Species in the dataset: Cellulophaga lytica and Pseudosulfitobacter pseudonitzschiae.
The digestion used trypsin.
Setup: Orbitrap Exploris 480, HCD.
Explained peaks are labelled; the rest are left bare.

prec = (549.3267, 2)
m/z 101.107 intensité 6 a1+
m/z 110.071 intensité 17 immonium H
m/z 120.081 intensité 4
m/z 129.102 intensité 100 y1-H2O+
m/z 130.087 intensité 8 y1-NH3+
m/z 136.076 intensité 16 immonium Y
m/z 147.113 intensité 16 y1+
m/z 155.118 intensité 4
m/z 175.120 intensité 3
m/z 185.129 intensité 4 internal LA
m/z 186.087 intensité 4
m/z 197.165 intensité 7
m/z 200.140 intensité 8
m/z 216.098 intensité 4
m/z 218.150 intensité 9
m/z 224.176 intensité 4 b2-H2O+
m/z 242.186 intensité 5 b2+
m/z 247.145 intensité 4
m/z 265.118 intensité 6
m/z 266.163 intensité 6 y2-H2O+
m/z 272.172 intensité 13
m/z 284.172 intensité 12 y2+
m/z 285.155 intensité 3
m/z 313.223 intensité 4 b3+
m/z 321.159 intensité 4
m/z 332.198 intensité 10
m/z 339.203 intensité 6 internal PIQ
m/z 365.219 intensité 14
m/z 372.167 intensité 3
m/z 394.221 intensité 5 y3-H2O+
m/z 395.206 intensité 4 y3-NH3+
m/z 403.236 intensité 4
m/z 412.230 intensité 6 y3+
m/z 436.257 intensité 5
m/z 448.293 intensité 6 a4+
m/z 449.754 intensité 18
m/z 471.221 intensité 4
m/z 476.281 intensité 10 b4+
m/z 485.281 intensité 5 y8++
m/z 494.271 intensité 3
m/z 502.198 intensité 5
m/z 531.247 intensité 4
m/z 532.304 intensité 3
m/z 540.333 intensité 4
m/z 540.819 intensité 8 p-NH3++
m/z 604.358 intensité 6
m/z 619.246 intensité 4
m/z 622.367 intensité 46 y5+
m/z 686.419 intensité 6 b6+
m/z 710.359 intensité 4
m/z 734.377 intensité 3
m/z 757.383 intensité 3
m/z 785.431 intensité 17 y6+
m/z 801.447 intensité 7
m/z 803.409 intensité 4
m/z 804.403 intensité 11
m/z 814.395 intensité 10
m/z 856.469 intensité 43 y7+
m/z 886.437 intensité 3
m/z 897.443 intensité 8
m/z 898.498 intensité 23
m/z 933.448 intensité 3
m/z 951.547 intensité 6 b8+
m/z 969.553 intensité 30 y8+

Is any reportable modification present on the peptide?
No, nothing to report.

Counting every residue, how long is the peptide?
9 amino acid residues.

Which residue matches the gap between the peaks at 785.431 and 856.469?
Here the gap is 71.038, a match for alanine (A) with its residue mass of 71.037.

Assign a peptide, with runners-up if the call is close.
1. KLAYPIQHK (confidence 0.99)